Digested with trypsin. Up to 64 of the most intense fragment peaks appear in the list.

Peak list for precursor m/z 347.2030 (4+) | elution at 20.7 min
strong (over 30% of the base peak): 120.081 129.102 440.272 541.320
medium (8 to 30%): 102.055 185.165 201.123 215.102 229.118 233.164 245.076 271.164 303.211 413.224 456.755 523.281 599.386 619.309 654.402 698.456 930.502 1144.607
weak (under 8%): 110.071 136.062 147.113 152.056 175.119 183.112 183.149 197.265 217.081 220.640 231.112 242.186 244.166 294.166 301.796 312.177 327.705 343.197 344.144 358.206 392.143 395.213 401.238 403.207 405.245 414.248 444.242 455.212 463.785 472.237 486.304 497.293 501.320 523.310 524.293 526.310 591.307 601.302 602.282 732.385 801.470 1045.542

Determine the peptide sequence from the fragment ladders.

With a charge of 4+, the precursor at m/z 347.2030 amounts to 1384.783 Da as a neutral molecule.

Here is the y series, read from the C-terminus and starting from water plus a proton (19.018):
y1 147.113: +128.095 = K
y2 303.211: +156.098 = R
y3 440.272: +137.061 = H
y4 541.320: +101.048 = T
y5 654.402: +113.082 = L/I
y6 801.470: +147.068 = F
y8 1045.542: +244.072 = a gap that may be D + E, or M(+15.99) + P (this step gives no order)
y9 1144.607: +99.065 = V
Subtracting the last y ion from MH+: 241.18 = a gap that may be K + L/I (this step gives no order)

Starting from a proton (1.007), the b series reads from the N-terminus:
b2 242.186: +241.179 = a gap that may be K + L/I (this step gives no order)
b 732.385: +490.199 = residues left unassigned

These singly charged ions give only part of the sequence: [gap 241.179]V[gap 244.072]FLTHRK. Any L could be I.

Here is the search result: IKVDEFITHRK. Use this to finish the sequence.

241.179: IK, 241.179 by calculation
244.072: DE, 244.070 by calculation
The whole peptide comes to 1384.783 Da, against 1384.783 measured.

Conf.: 99%
Interpreted peaks:
102.06	E immonium
110.07	H immonium
120.08	F immonium
129.10	y1-H2O
147.11	y1
215.10	int VD
217.08	int DE-CO
220.64	y3++
242.19	b2
245.08	int DE
271.16	y4++
294.17	int HR
303.21	y2
327.71	y5++
343.20	int KVD
344.14	int VDE
392.14	int DEF
395.21	int THR
401.24	y6++
440.27	y3
456.76	y7-H2O++
472.24	int KVDE
523.31	y4-H2O
524.29	y4-NH3
541.32	y4
654.40	y5
732.39	b6
801.47	y6
1045.54	y8
1144.61	y9
Probable co-eluting peptide: LVEVLKNPK (3+), giving y2 244.17, y3 358.21, y4 486.30, y5 599.39, y6 698.46